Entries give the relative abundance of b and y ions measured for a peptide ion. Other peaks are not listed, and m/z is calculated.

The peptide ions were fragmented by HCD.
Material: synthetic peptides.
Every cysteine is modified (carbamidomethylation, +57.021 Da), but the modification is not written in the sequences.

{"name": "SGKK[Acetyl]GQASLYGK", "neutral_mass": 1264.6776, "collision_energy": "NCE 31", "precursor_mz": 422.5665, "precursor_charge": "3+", "mz_array": [137.0815, 145.0608, 147.1128, 204.1343, 250.6450, 273.1557, 284.1605, 314.6743, 350.1928, 367.1976, 443.2613, 480.2816, 500.2827, 561.3193, 567.3137, 589.8300, 628.3413, 638.3508, 699.3784, 786.4105, 823.4308, 993.5364], "intensity_array": [20, 110, 360, 740, 20, 20, 90, 30, 40, 1000, 100, 350, 40, 90, 500, 170, 110, 310, 30, 70, 90, 30], "label": ["b3++", "b2+", "y1+", "y2+", "b5++", "b3+", "y5++", "b6++", "b7++", "y3+", "b4+", "y4+", "b5+", "y10++", "y5+", "y11++", "b6+", "y6+", "b7+", "b8+", "y8+", "y9+"]}

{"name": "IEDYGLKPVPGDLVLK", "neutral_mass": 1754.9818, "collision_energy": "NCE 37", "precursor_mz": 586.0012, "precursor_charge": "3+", "mz_array": [147.1128, 243.1339, 260.1969, 358.1609, 359.2653, 371.2289, 472.3493, 533.3370, 578.2457, 587.3763, 644.3978, 699.9214, 741.4505, 821.9562, 840.5189, 937.5717, 1065.6666, 1284.6471], "intensity_array": [310, 320, 310, 180, 90, 170, 110, 70, 110, 30, 90, 70, 1000, 60, 60, 580, 60, 60], "label": ["y1+", "b2+", "y2+", "b3+", "y3+", "y7++", "y4+", "y10++", "b5+", "y5+", "y6+", "y13++", "y7+", "y15++", "y8+", "y9+", "y10+", "b12+"]}

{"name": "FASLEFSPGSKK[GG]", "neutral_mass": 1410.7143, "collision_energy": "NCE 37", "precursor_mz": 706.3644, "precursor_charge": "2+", "mz_array": [219.1128, 261.1557, 306.1448, 389.2507, 476.2827, 533.3042, 548.2715, 630.3569, 717.3890, 864.4574, 936.4462, 993.5000, 1106.5841, 1193.6161], "intensity_array": [350, 160, 280, 270, 170, 120, 20, 1000, 300, 180, 20, 110, 20, 60], "label": ["b2+", "y1+", "b3+", "y2+", "y3+", "y4+", "b5+", "y5+", "y6+", "y7+", "b9+", "y8+", "y9+", "y10+"]}

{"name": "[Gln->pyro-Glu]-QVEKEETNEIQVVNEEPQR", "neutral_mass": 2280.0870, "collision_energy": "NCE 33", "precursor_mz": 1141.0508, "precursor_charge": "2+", "mz_array": [175.1190, 211.1077, 303.1775, 340.1503, 400.2303, 468.2453, 529.2729, 597.2878, 658.3155, 726.3304, 772.3584, 827.3781, 871.4268, 941.4211, 970.4952, 971.4792, 1070.4636, 1098.5538, 1183.5477, 1211.6378, 1311.6063, 1340.6804, 1410.6747, 1454.7234, 1509.7432, 1555.7711, 1684.8137, 1813.8562], "intensity_array": [220, 50, 30, 40, 1000, 90, 360, 430, 150, 220, 540, 70, 470, 50, 310, 180, 70, 460, 40, 270, 30, 130, 30, 170, 10, 200, 130, 70], "label": ["y1+", "b2+", "y2+", "b3+", "y3+", "b4+", "y4+", "b5+", "y5+", "b6+", "y6+", "b7+", "y7+", "b8+", "y8+", "y16++", "b9+", "y9+", "b10+", "y10+", "b11+", "y11+", "b12+", "y12+", "b13+", "y13+", "y14+", "y15+"]}

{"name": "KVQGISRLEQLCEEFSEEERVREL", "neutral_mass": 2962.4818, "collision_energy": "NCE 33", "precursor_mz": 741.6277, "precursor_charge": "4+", "mz_array": [132.1019, 228.1707, 336.7112, 356.2292, 401.2325, 465.7538, 506.3009, 516.3140, 526.3348, 570.3302, 573.7911, 626.8723, 647.3253, 706.8876, 711.8466, 771.4089, 776.3679, 813.3921, 835.9302, 851.0867, 856.3832, 870.0939, 909.4644, 912.7801, 945.8029, 976.9545, 1041.4758, 1098.0178], "intensity_array": [14, 96, 96, 55, 164, 68, 27, 27, 14, 27, 27, 27, 110, 14, 68, 27, 68, 110, 27, 55, 123, 479, 27, 1000, 493, 55, 41, 27], "label": ["y1+", "b2+", "y5++", "b3+", "y6++", "y7++", "b9++", "y4+", "b5+", "b10++", "y9++", "b11++", "y10++", "b12++", "y11++", "b13++", "y12++", "y19+++", "b14++", "y20+++", "y13++", "y21+++", "b15++", "y22+++", "y23+++", "y15++", "y16++", "y17++"]}

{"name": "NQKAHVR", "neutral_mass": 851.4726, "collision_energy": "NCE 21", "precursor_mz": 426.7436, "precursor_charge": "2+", "mz_array": [175.1190, 243.1088, 274.1874, 305.6928, 369.7221, 371.2037, 411.2463, 442.2408, 482.2834, 579.2997, 610.3784, 678.3682, 738.4370], "intensity_array": [230, 530, 90, 140, 190, 30, 270, 120, 710, 40, 1000, 120, 30], "label": ["y1+", "b2+", "y2+", "y5++", "y6++", "b3+", "y3+", "b4+", "y4+", "b5+", "y5+", "b6+", "y6+"]}

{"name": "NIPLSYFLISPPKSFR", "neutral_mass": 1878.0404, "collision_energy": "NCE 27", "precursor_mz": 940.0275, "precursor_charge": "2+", "mz_array": [175.1190, 228.1343, 322.1874, 325.1870, 409.2194, 438.2711, 525.3031, 634.3671, 677.8795, 688.3665, 721.3956, 731.4199, 818.4519, 826.4639, 835.4349, 883.0060, 931.5359, 948.5189, 1044.6200, 1061.6030, 1148.6350, 1191.6885, 1354.7518, 1441.7838, 1554.8679, 1651.9207], "intensity_array": [20, 70, 10, 30, 20, 20, 20, 10, 10, 20, 100, 300, 330, 1000, 40, 20, 200, 70, 100, 50, 40, 100, 60, 80, 20, 140], "label": ["y1+", "b2+", "y2+", "b3+", "y3+", "b4+", "b5+", "y5+", "y11++", "b6+", "y12++", "y6+", "y7+", "y14++", "b7+", "y15++", "y8+", "b8+", "y9+", "b9+", "b10+", "y10+", "y11+", "y12+", "y13+", "y14+"]}